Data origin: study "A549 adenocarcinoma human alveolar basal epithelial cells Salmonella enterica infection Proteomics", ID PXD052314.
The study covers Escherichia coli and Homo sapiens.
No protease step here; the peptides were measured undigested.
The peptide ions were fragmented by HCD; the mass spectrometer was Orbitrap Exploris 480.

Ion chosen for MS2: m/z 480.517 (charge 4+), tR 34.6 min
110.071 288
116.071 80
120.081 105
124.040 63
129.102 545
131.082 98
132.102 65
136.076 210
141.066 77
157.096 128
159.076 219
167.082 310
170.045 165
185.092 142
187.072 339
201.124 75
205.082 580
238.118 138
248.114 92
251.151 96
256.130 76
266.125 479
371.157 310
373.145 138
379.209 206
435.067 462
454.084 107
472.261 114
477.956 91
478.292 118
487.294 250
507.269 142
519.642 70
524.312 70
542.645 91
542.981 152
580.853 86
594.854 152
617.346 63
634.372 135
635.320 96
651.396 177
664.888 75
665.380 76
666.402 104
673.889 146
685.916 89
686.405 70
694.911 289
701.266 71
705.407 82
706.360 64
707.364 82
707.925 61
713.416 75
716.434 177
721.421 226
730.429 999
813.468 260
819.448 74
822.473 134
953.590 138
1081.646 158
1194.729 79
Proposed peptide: GAHLQGGAKRVIISAPSADA
Assignment confidence: 99%
Molecular formula: C82H139N27O26
Calculated mass: 1918.0385 Da
Explained intensity: 59%
Bonds covered: 10 of 19
Species: Homo sapiens
Order not shown by the fragments: G1-H3, G6-I12, D19-A20
Explained peaks:
110.071,immonium H
131.082,SA-CO internal
141.066,SA-H2O internal
157.096,PS-CO internal
159.076,SA internal
167.082,PS-H2O internal
185.092,PS internal
187.072,y2-H2O
201.124,IS internal
205.082,y2
238.118,SAP-H2O internal
248.114,b3-H2O
251.151,HL internal
256.130,SAP internal
266.125,b3
371.157,PSAD internal
379.209,b4
487.294,b15³⁺
507.269,b5
519.642,b16³⁺
594.854,b12²⁺
651.396,b13²⁺
686.405,b14-NH3²⁺
694.911,b14²⁺
721.421,b15-H2O²⁺
730.429,b15²⁺
813.468,b17-H2O²⁺
822.473,b17²⁺